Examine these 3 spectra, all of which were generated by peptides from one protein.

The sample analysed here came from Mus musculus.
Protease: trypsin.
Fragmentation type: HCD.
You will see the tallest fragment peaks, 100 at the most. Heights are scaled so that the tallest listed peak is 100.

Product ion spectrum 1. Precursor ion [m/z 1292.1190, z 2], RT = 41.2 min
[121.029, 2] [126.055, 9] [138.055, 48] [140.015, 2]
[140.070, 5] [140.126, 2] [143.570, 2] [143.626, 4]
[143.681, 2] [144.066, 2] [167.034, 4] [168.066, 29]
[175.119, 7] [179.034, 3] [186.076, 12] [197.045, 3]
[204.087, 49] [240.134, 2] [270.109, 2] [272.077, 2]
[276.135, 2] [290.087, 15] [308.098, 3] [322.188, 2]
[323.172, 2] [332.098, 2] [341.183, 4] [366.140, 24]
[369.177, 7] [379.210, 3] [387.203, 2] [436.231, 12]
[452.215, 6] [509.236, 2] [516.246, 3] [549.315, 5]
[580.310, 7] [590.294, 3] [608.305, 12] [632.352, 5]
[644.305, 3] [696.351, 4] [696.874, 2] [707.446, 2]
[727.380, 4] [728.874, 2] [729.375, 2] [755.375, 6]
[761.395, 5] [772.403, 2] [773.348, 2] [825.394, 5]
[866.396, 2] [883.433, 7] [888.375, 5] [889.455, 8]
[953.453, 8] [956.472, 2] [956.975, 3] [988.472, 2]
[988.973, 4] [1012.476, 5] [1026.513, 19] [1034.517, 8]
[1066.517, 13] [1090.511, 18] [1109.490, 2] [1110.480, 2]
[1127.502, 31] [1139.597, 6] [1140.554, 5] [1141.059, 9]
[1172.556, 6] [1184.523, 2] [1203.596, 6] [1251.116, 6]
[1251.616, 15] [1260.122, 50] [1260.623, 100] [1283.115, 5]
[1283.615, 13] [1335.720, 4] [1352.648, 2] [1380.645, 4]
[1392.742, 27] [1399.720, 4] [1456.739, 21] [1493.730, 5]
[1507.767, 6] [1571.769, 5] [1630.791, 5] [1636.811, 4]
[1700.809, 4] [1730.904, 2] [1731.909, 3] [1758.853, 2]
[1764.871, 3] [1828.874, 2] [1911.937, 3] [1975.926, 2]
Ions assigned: 175.12 y1; 240.13 b2; 270.11 int. PDG; 322.19 y2; 341.18 int. KPD; 369.18 int. PDGV; 379.21 y3; 436.23 y4; 452.22 b4; 509.24 b5; 516.25 int. PDGVF; 549.32 y5; 580.31 a6; 590.29 b6-H2O; 608.31 b6; 632.35 y6-CH4SO; 644.31 int. PDGVFQ; 696.35 y6; 696.87 y13-CH4SO++; 727.38 a7; 728.87 y13++; 729.38 y13++ M+1; 755.38 b7; 761.40 y7-CH4SO; 825.39 y7; 883.43 b8; 889.46 y8-CH4SO; 953.45 y8; 956.47 y17-CH4SO++; 956.98 y17-CH4SO++ M+1; 988.47 y17++; 988.97 y17++ M+1; 1012.48 b9; 1026.51 y9-CH4SO; 1034.52 y19-CH4SO++; 1066.52 y19++; 1090.51 y9; 1109.49 b10-H2O; 1110.48 b10-NH3; 1127.50 b10; 1139.60 y10-CH4SO; 1140.55 y21-CH4SO++; 1141.06 y21-CH4SO++ M+1; 1172.56 y21++; 1184.52 b11; 1203.60 y10; 1260.12 precursor-CH4SO++; 1260.62 precursor-CH4SO++ M+1; 1283.12 precursor-H2O++; 1283.62 precursor-NH3++; 1335.72 y12-CH4SO; 1352.65 a13; 1380.65 b13; 1392.74 y13-CH4SO; 1399.72 y12; 1456.74 y13; 1493.73 b14; 1507.77 y14-CH4SO; 1571.77 y14; 1630.79 b15; 1636.81 y15-CH4SO; 1700.81 y15; 1758.85 b16; 1764.87 y16-CH4SO; 1828.87 y16; 1911.94 y17-CH4SO; 1975.93 y17
Best candidate: [-17.0265]-QKPDGVFQEDGPVIHQEM[+15.9949]IGGFR [99%]

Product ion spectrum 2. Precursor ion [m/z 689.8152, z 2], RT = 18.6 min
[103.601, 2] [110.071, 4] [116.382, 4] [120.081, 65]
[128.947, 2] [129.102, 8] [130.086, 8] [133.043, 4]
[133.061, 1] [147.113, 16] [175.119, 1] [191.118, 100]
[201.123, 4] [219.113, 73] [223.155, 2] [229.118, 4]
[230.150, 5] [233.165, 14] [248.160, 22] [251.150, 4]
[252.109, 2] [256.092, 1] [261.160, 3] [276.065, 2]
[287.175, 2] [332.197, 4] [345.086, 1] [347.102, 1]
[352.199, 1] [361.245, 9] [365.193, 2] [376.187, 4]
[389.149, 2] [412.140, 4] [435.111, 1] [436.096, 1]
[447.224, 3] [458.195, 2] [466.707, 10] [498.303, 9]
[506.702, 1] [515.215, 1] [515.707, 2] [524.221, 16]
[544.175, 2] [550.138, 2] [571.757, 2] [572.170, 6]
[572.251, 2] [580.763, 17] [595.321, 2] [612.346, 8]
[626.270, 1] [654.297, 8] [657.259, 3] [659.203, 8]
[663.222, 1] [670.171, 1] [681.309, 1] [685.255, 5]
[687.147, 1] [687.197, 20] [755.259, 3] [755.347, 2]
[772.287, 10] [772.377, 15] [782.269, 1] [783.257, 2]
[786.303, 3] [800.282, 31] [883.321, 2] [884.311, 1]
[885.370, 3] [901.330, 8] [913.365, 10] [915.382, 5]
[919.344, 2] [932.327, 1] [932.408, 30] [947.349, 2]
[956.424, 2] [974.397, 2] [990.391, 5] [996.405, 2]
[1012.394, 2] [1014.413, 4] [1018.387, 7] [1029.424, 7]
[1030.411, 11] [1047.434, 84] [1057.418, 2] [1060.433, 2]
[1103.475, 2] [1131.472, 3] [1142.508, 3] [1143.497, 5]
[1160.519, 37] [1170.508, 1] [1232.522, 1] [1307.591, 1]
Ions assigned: 110.07 Imm-H; 120.08 Imm-F; 129.10 y1-H2O; 130.09 y1-NH3; 133.04 Imm-C(cam); 147.11 y1; 191.12 a2; 201.12 int. ID-CO; 219.11 b2; 223.16 int. HI-CO; 229.12 int. ID; 230.15 y2-H2O; 233.17 int. FI-CO; 248.16 y2; 251.15 int. HI; 252.11 int. NH; 261.16 int. FI; 276.07 int. DC[+57.0215]; 332.20 b3; 352.20 int. HIT; 361.25 y3; 365.19 int. NHI; 376.19 int. FID; 389.15 int. IDC[+57.0215]; 412.14 int. C[+57.0215]NH; 435.11 int. C[+57.0215]C[+57.0215]N; 436.10 int. DC[+57.0215]C[+57.0215]; 447.22 b4; 458.20 y7-NH3++; 466.71 y7++; 498.30 y4; 515.22 y8-H2O++; 515.71 y8-NH3++; 524.22 y8++; 550.14 int. DC[+57.0215]C[+57.0215]N; 571.76 y9-H2O++; 572.17 int. C[+57.0215]C[+57.0215]NH; 572.25 y9-NH3++; 580.76 y9++; 595.32 y5-NH3; 612.35 y5; 654.30 y10++; 681.31 precursor-NH3++; 755.35 y6-NH3; 772.38 y6; 915.38 y7-NH3; 932.41 y7; 990.39 a8; 1018.39 b8; 1029.42 y8-H2O; 1030.41 y8-NH3; 1047.43 y8; 1103.48 a9; 1131.47 b9; 1142.51 y9-H2O; 1143.50 y9-NH3; 1160.52 y9; 1232.52 b10; 1307.59 y10
Best candidate: AFIDC[+57.0215]C[+57.0215]NHITK [99%]

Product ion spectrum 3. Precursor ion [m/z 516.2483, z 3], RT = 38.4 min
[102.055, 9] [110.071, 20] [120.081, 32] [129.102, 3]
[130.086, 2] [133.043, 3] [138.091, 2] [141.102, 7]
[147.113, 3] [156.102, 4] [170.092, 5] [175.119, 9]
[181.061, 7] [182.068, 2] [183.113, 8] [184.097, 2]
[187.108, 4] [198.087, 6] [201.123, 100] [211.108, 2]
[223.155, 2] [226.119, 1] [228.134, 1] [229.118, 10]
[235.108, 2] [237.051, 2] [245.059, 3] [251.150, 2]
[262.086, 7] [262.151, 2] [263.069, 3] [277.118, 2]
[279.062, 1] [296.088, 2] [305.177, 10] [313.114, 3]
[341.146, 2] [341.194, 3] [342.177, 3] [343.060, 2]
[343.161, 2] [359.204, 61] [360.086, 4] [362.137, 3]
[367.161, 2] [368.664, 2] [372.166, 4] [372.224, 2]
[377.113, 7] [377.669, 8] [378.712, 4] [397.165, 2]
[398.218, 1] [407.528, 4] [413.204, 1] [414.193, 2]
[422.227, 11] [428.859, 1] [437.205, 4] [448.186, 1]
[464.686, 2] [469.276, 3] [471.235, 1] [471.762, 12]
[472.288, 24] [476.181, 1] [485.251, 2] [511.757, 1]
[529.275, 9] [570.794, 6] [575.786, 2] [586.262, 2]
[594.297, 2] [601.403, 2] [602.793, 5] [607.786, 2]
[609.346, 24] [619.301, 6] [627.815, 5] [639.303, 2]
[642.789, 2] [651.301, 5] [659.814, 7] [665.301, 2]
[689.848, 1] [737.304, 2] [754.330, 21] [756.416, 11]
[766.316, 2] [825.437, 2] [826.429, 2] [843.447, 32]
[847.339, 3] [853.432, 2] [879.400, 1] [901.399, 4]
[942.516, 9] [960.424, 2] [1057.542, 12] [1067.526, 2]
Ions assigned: 110.07 Imm-H; 120.08 Imm-F; 175.12 y1; 187.11 int. VS; 201.12 a2; 211.11 b2-H2O; 223.16 int. HL-CO; 228.13 y4-NH3++; 229.12 b2; 235.11 int. SF; 251.15 int. HL; 262.09 int. NM[+15.9949]; 262.15 y2; 263.07 int. M[+15.9949]D; 305.18 y5++; 341.19 y3-H2O; 342.18 y3-NH3; 343.16 b3; 359.20 y3; 362.14 int. M[+15.9949]DV; 372.17 int. SFH; 377.11 int. NM[+15.9949]D; 378.71 y6++; 398.22 int. FHL; 422.23 y7++; 471.24 int. VSFH; 471.76 y8++; 472.29 y4; 476.18 int. NM[+15.9949]DV; 485.25 int. SFHL; 529.28 y9++; 570.79 y10-CH4SO++; 586.26 b10-NH3++; 602.79 y10++; 609.35 y5; 627.82 y11-CH4SO++; 651.30 y11-NH3++; 659.81 y11++; 756.42 y6; 825.44 y7-H2O; 826.43 y7-NH3; 843.45 y7; 942.52 y8; 1057.54 y9
Best candidate: DLNM[+15.9949]DVSFHLPSR [99%]

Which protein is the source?
Complement C3 (C3, P01027).